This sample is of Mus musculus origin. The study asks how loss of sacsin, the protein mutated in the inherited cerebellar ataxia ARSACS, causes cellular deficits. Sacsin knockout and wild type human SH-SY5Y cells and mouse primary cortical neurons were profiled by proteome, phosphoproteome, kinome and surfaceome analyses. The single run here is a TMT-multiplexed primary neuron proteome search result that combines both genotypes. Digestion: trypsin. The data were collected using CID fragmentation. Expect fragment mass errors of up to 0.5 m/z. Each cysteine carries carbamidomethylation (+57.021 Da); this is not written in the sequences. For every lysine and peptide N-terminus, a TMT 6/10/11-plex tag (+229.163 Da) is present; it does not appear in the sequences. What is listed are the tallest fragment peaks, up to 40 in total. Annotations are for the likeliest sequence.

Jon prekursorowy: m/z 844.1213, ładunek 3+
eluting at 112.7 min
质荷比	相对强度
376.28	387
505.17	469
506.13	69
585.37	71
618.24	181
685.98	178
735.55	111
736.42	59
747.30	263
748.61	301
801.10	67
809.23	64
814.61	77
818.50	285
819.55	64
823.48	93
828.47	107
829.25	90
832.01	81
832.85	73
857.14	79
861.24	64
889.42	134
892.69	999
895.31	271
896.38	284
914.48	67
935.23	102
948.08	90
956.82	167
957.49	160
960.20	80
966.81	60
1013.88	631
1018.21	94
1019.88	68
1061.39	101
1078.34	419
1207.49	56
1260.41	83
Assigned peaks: b13++ at 892.69; b15++ at 1013.88; y2 at 505.17; b16++ at 1078.34; y1 at 376.28; y5 or y12++ at 818.50; b5 at 895.31; y4 at 747.30; y3 at 618.24; b9++ at 685.98; b14++ at 956.82; b10++ at 735.55; y7 at 1061.39; b14-H2O++ at 948.08; b12++ at 857.14; b3 at 585.37; y2 M+1 at 506.13; y12-H2O++ at 809.23; b8 at 1207.49
ID: LEIYFPSQYVDQAELEK
Conf.: high
Modified residues: only the fixed ones; Formula: C112[13C]8H182N22[15N]2O35; Calculated monoisotopic mass: 2529.3409 Da; Intensity explained: 69%; Cleavages seen: 10 of 16; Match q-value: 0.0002; Measured neutral mass: 2529.342 Da; Order taken from the database: L1-I3, Y4-F5, P6-Q8, D11-Q12